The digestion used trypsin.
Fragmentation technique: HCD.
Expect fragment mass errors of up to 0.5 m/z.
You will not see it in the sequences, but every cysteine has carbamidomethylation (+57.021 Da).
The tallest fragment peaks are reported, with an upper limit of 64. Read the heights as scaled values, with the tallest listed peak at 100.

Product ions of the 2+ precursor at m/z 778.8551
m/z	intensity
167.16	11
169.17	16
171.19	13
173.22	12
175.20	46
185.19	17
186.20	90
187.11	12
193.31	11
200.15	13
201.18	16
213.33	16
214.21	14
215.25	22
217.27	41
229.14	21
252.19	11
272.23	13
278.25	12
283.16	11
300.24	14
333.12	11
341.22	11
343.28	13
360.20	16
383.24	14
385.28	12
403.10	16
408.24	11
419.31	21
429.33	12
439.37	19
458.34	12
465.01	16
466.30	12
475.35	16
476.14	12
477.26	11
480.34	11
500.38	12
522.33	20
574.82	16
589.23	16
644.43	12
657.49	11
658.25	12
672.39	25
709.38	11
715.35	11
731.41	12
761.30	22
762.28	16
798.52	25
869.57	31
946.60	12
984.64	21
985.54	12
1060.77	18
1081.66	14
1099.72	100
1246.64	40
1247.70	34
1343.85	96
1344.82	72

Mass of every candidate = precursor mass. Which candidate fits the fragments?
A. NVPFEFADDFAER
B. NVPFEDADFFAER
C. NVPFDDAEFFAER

C
Count of matched b and y ions: 8 for A, 8 for B and 11 for C.

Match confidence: firm
Peak labels: y1+ at 175.20, a2+ at 186.20, a3+ at 283.16, b4+ at 458.34, y4+ at 522.33, y11++ at 672.39, y6+ at 798.52, y7+ at 869.57, y8+ at 984.64, y8+ 13C at 985.54, y9-H2O+ at 1081.66, y9+ at 1099.72, y10+ at 1246.64, y10+ 13C at 1247.70, y11+ at 1343.85, y11+ 13C at 1344.82